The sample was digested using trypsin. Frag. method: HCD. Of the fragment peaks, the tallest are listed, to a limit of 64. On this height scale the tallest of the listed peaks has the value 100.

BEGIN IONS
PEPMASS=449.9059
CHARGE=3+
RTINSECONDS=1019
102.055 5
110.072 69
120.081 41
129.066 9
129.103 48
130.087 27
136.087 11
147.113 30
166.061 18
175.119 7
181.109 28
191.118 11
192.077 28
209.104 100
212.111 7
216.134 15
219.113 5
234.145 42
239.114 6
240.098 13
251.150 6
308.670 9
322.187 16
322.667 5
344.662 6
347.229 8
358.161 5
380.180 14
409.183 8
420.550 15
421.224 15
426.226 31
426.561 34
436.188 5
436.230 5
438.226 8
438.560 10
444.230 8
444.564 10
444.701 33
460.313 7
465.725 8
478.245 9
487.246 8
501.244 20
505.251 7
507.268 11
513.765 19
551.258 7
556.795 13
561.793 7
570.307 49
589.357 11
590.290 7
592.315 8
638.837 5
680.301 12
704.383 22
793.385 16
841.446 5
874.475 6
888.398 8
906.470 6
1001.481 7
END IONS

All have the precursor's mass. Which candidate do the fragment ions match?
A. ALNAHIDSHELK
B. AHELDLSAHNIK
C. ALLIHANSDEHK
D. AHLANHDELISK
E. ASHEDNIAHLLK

D. A count of matched b and y ions gives 5 for A, 4 for B, 2 for C, 21 for D and 2 for E.

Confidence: 99%
Marked peaks:
b2+	209.104
H immonium	110.072
y10++	570.307
y1-H2O+	129.103
y2+	234.145
y11+++ isotope	426.561
b8++	444.701
y11+++	426.226
y1+	147.113
a2+	181.109
y1-NH3+	130.087
y6+	704.383
b9++	501.244
y9++	513.765
b3+	322.187
y2-H2O+	216.134
y7++	421.224
b7++	380.180
y5+	589.357
b5+	507.268
precursor-NH3+++ isotope	444.564
y8++	478.245
y3+	347.229
precursor-NH3+++	444.230
b8+	888.398
b9+	1001.481
y10-NH3++	561.793
y4+	460.313
y9-NH3++	505.251
HL internal	251.150
DEL internal	358.161
b8-NH3++	436.188
y11++	638.837
y7+	841.446
HLAN internal	436.230
E immonium	102.055
b6++	322.667